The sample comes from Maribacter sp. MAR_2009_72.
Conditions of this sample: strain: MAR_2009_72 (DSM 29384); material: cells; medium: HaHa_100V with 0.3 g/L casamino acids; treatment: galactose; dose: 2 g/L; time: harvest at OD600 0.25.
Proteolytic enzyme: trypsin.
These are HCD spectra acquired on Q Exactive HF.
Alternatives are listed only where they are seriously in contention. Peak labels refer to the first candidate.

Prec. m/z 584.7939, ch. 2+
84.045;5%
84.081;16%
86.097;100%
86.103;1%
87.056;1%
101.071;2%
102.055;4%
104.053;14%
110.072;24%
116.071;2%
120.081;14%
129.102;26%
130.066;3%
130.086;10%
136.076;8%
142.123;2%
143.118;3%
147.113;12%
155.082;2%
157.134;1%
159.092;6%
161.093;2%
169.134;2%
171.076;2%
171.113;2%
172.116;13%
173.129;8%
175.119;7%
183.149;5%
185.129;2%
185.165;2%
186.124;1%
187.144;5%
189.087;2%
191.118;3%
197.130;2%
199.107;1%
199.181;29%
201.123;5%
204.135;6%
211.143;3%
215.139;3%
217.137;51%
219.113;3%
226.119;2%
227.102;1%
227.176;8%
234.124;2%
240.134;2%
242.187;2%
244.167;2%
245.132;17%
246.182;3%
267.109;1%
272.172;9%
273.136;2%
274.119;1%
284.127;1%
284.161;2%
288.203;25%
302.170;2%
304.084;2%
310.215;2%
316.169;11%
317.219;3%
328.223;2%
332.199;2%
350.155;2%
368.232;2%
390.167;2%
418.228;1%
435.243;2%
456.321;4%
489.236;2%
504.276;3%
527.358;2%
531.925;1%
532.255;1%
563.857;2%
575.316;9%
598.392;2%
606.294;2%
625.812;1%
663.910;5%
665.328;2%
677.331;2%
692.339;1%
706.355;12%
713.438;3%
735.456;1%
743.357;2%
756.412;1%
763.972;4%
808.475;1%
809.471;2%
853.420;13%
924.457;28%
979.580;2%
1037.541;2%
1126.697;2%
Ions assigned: 175.119 -> y1 +R, 288.203 -> y2 +I, 504.276 -> y4 +TD, 575.316 -> y5 +A, 706.355 -> y6 +M, 853.420 -> y7 +F, 924.457 -> y8 +A, 1037.541 -> y9 +I, 245.132 -> b2 +MI, 316.169 -> b3 +A, 217.137 -> a2, 157.134 -> internal IA-CO, 185.129 -> internal IA, 191.118 -> internal AF-CO, 219.113 -> internal AF, 332.199 -> internal IAF, 350.155 -> internal AFM, 86.097 -> Imm-L/I, 104.053 -> Imm-M, 120.081 -> Imm-F
Peptide: MIAFMATDIR (0.99)
Mods: none
Formula: C51H85N13O14S2
Theoretical neutral mass: 1167.5780 Da
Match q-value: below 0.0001
Neutral mass: 1167.573 Da
Order not shown by the fragments: T7-D8